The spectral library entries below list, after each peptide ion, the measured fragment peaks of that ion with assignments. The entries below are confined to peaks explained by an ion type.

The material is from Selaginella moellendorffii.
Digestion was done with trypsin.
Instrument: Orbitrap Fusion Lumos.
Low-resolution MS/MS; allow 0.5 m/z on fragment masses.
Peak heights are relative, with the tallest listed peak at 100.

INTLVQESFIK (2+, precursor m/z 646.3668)
329.30:5(b3) 407.44:4(y3) 424.42:4(b4-H2O) 494.45:6(y4) 524.18:15(y9-H2O++) 541.53:7(b5)
589.85:9(y10++) 623.52:12(y5) 637.72:100(precursor-H2O++) 751.57:22(y6) 752.51:7(y6 iso1) 798.61:6(b7)
850.65:29(y7) 851.69:12(y7 iso1) 963.77:14(y8) 964.88:4(y8 iso1) 1064.83:22(y9) 1065.77:15(y9 iso1)
1145.86:6(b10)
Confidence: 0.99

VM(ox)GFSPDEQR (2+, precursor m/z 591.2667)
247.18:10(b2) 303.26:4(y2) 304.29:5(b3) 423.36:12(a4) 432.35:5(y3) 451.35:17(b4)
452.41:3(b4 iso1) 510.33:3(a5) 520.37:7(b5-H2O) 538.39:10(b5) 539.31:3(b5 iso1) 542.01:28(y9++)
547.36:2(y4) 582.22:40(precursor-H2O++) 644.49:43(y5) 645.46:11(y5 iso1) 731.52:51(y6) 732.51:18(y6 iso1)
750.48:3(b7) 751.45:2(b7 iso1) 878.61:8(y7) 879.58:8(b8) 880.61:2(b8 iso1) 935.64:100(y8)
936.61:42(y8 iso1)
Confidence: 0.99

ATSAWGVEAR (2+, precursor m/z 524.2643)
242.33:4(b3-H2O) 313.22:9(b4-H2O) 331.30:5(b4) 375.29:9(y3) 474.41:5(y4) 499.34:12(b5-H2O)
500.39:4(b5-H2O iso1) 515.68:100(precursor-H2O++) 531.41:27(y5) 532.45:9(y5 iso1) 574.45:3(b6) 655.57:3(b7-H2O)
673.53:7(b7) 674.45:3(b7 iso1) 700.57:3(y6-NH3) 717.52:36(y6) 718.50:17(y6 iso1) 788.65:11(y7)
789.61:5(y7 iso1) 802.67:6(b8) 875.67:20(y8) 876.72:7(y8 iso1)
Confidence: 0.99

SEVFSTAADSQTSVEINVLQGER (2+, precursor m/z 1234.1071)
602.46:22(y5) 701.64:13(y6) 815.65:73(y7) 816.61:24(y7 iso1) 908.57:11(b9) 928.83:34(y8)
929.71:15(y8 iso1) 995.73:10(b10) 1057.84:100(y9) 1058.83:58(y9 iso1) 1156.89:29(y10) 1157.92:15(y10 iso1)
1190.77:9(y22++) 1206.81:10(b12-H2O) 1243.96:40(y11) 1245.00:20(y11 iso1) 1345.02:43(y12) 1346.04:21(y12 iso1)
1410.92:15(b14) 1411.94:13(b14 iso1) 1473.04:12(y13) 1540.10:13(b15) 1560.16:36(y14) 1561.18:22(y14 iso1)
1635.05:17(b16-H2O) 1653.05:19(b16) 1654.18:16(b16 iso1) 1675.17:26(y15) 1676.22:28(y15 iso1) 1746.21:22(y16)
1747.23:14(y16 iso1) 1817.27:11(y17) 1866.20:14(b18) 1867.26:12(b18 iso1)
Confidence: 0.99